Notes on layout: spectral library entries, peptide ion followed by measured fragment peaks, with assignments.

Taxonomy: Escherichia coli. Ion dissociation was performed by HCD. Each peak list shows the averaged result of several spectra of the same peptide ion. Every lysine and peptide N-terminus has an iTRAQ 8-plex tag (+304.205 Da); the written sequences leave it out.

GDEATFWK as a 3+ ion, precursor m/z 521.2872
102.056 17 imm. E
103.055 15
110.073 10
129.103 8
130.052 4
130.066 22
130.087 5
132.082 20
136.077 9
139.088 9
141.094 7
141.104 8
143.101 12
145.101 12
145.111 9
147.110 13
149.118 11
153.110 11
155.083 6
159.093 100 imm. W
161.112 4
163.113 6
166.103 9
170.061 19
175.088 12
187.088 6
201.185 46
203.185 14
205.192 18
215.123 7
219.195 42
221.130 12
221.196 12
223.203 15
233.133 5
261.102 16
305.212 16 cleaved tag
306.163 6
310.690 16 y2-17(2+)
323.223 5
362.234 14 b1
380.695 5
405.280 4
440.229 8
440.283 5
450.318 4
451.319 89 y1
461.248 5
471.799 4
477.262 57 b2
518.326 6
578.311 10 a3
606.307 52 b3
637.401 41 y2
649.351 8 a4
677.344 34 b4
734.368 8
750.394 5 a5
760.380 42 b5-18
778.393 18 b5
784.469 7 y3
897.467 5 a6
907.444 4 b6-18
925.466 5 b6
Conf.: very strong

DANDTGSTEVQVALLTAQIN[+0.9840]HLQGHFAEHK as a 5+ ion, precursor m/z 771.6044
101.072 57 imm. Q
102.056 43 imm. E
110.072 62 imm. H
136.077 58
139.087 17
143.101 25
145.100 29
145.110 18
147.109 26
149.117 17
153.066 22
157.134 24
163.098 22
166.102 41
171.114 24
175.120 19
183.114 27
185.130 30
197.129 22
200.104 19
200.140 30
201.184 67
203.184 19
205.191 24
213.088 19
215.140 19
219.194 75
221.195 22
223.202 24
228.135 60
231.098 22
259.095 26
284.198 21 VAL internal
299.173 21 QVA internal
301.151 18 TAQ internal
305.211 41 cleaved tag
323.222 30
420.239 57 b1
430.707 32
451.318 100 y1
491.276 23 b2
515.742 31
524.747 21
580.266 24
588.379 32 y2
589.269 29
605.320 25 b3
679.358 25 y15(3+)
717.403 27
720.347 52 b4
754.413 42 y10(2+)
773.413 35
788.457 20 y4
811.922 44 y11(2+)
821.394 24 b5
868.469 31 y12(2+)
878.414 43 b6
947.441 18 b7-18
965.444 23 b7
968.014 24 y14(2+)
1018.539 40 y15(2+)
1048.489 21 b8-18
1195.539 53 b9
1294.606 18 b10
Conf.: very strong

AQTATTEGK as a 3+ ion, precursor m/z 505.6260
101.072 18 imm. Q
102.056 18 imm. E
110.072 29
130.087 11
139.087 20
141.094 14
141.103 15
143.101 21
143.110 15
145.101 32
145.111 15
147.109 28
149.117 18
153.109 21
157.098 17
158.082 12
159.105 11
160.089 17
161.111 14
162.096 12
163.099 42
163.112 27
165.118 21
166.103 69
167.082 10
173.093 7
175.121 17
185.094 25
201.184 100
203.104 14
203.185 31
205.191 33
212.103 8
219.194 95
221.195 26
223.202 28
231.098 6
252.657 11
256.130 7
294.176 36
303.181 15
304.231 6
305.211 32 cleaved tag
315.696 6
323.222 72
329.695 12
376.248 68 b1
393.276 5
402.234 6
430.743 7
435.256 6
451.318 23 y1
476.314 7 a2
508.339 61 y2
561.326 8
587.346 27 b3-18
605.357 27 b3
619.372 10 y3-18
637.383 20 y3
658.384 6 b4-18
676.395 17 b4
738.432 12 y4
759.432 10 b5-18
839.481 8 y5
Conf.: very strong

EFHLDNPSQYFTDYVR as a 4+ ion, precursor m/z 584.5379
101.072 26 imm. Q
102.056 8 imm. E
103.055 7
104.054 10
110.072 56 imm. H
136.077 100 imm. Y
139.088 7
143.101 7
145.101 7
145.111 5
147.110 6
149.118 6
153.110 9
157.098 7
158.094 5 y1-17
159.093 5
163.101 7
163.112 6
166.103 75
167.082 7
169.135 8
175.120 30 y1
197.131 5
201.184 17
205.192 6
219.195 13
223.202 5
235.145 5
257.164 5 y2-17
281.130 30
283.147 6
305.212 13 cleaved tag
323.223 6
345.698 11
359.696 30 b3(2+)
380.150 5 TDY internal
404.279 5
416.240 9 b4(2+)
418.297 7
434.256 20 b1
437.255 28 y3
440.283 6
451.319 16
464.249 9
473.752 29 b5(2+)
508.266 9
516.777 13
522.262 11 b6-17(2+)
530.774 53 b6(2+)
552.278 12 y4
562.300 6
579.298 7 b7(2+)
580.370 5
581.324 22 b2
605.294 6
613.811 14 b8-18(2+)
635.844 6
653.330 30 y5
718.383 13 b3
800.399 20 y6
831.472 5 b4
946.496 7 b5
963.465 12 y7
1060.543 7 b6
Conf.: very strong

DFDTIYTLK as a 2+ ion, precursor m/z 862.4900
110.072 18
129.103 9
133.061 8
136.076 22 imm. Y
139.087 18
141.094 14
141.103 16
143.100 25
143.111 9
145.100 35
145.110 18
147.109 26
149.118 20
157.098 16
158.082 8
159.104 15
160.089 10
161.111 14
163.098 22
163.112 17
165.118 12
166.102 51
175.120 21
176.115 12
188.111 7
201.184 100
203.184 24
205.123 8
205.191 39
215.121 7
219.194 67
221.195 20
223.202 24
251.143 8
259.094 24
261.100 11
262.152 13
305.210 28 cleaved tag
323.221 13
376.245 12
404.278 15
420.238 77 b1
451.318 65 y1
564.402 15 y2
567.302 16 b2
665.447 14 y3
682.336 51 b3
765.370 16 b4-18
783.383 33 b4
794.476 13
828.515 16 y4
853.979 7 precursor-17(2+)
868.469 8 a5
878.454 15 b5-18
896.469 29 b5
1042.631 9 y6
1059.536 17 b6
1060.524 11 b6 isotope
1142.576 12 b7-18
1143.566 13 b7-18 isotope
1160.568 8 b7
1305.730 8
1419.775 27
1505.771 9
Conf.: very strong